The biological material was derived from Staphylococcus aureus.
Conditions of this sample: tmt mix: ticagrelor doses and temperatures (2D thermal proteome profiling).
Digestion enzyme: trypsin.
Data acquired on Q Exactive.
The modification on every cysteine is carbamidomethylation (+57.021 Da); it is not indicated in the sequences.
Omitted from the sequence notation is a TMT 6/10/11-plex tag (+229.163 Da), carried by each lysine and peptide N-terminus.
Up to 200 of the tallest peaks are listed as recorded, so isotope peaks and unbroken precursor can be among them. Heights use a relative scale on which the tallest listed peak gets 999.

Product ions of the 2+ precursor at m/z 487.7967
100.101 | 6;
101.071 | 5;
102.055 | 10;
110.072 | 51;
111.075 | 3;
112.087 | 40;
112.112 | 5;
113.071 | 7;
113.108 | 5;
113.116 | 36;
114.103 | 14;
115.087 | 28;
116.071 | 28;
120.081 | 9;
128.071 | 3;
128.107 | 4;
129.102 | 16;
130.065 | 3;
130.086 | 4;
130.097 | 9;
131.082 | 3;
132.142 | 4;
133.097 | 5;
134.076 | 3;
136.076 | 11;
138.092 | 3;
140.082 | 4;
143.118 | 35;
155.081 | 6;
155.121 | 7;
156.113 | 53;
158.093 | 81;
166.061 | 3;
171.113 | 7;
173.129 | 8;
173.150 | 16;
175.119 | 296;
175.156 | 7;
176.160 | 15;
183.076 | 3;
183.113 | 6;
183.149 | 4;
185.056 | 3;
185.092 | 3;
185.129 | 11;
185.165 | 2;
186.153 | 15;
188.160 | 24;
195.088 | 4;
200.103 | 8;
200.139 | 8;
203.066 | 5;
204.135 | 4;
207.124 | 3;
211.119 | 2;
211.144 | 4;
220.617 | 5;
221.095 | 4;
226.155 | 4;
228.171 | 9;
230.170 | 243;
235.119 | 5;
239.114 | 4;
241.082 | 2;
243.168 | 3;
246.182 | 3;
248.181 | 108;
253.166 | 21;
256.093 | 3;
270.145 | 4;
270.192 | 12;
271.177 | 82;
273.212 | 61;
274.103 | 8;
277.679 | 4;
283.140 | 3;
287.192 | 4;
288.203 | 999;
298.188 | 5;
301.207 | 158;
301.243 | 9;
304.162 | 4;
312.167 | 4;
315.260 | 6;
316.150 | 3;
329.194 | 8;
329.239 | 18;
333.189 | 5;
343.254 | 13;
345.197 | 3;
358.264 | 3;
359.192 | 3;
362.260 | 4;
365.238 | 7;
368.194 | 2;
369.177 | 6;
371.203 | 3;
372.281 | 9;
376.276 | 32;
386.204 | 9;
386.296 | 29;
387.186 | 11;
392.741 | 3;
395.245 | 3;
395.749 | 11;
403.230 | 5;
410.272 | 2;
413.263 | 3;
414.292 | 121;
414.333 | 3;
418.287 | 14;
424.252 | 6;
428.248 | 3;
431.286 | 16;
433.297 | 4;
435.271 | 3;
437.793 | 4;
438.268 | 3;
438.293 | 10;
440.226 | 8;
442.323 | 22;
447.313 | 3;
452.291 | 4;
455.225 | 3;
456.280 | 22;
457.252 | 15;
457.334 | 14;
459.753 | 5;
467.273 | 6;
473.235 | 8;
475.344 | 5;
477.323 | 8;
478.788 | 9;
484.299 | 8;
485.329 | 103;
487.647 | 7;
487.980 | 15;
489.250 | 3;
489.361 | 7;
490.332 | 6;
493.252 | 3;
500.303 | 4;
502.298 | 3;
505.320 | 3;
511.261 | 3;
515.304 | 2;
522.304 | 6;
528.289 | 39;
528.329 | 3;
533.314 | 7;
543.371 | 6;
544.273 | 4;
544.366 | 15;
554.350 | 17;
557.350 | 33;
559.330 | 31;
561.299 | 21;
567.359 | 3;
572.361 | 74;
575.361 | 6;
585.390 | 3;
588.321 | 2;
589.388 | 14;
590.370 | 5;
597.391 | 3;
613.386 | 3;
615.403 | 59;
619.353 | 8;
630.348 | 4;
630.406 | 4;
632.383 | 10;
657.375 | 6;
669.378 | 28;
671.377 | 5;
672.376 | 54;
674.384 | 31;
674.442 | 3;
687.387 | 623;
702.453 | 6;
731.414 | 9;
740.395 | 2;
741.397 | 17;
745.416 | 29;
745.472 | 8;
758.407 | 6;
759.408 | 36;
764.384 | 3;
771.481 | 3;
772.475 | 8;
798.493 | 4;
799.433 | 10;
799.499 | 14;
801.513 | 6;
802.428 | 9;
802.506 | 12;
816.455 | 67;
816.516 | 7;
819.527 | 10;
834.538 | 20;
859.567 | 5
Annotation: y_2 288.20 | b_5 687.39 | y_1 175.12 | tag ion 230.17 | b_1 301.21 | b_2 414.29 | b_3 485.33 | y_2-NH3 271.18 | y_1-NH3 158.09 | b_4 572.36 | a_1 273.21 | immonium R-NH3 112.09 | y_6 674.38 | a_2 386.30 | b_5-H2O 669.38 | y_5 561.30 | b_4-H2O 554.35 | a_4 544.37 | a_3 457.33 | y_2-H2O 270.19 | internal LA 185.13 | internal LASD 387.19 | p-H2O²⁺ 478.79 | y_3-NH3 386.20 | internal ASD 274.10 | y_4-NH3 473.24 | internal SD 203.07 | y_3 403.23 | y_5-NH3 544.27 | internal ASD-H2O 256.09 | internal SDL 316.15 | internal SD-H2O 185.06
Proposed sequence: ALASDLR
Confidence in the match: 0.99
Other possibilities: none
Modifications: only the fixed ones | Molecular formula: C39[13C]4H76N11[15N]O13 | Intensity explained: 65% | From protein: Fructose-bisphosphate aldolase class 1 (fda, P67472) | Residues: 263-269 | Observed mass: 973.579 Da | Order not fixed by the main ion series: none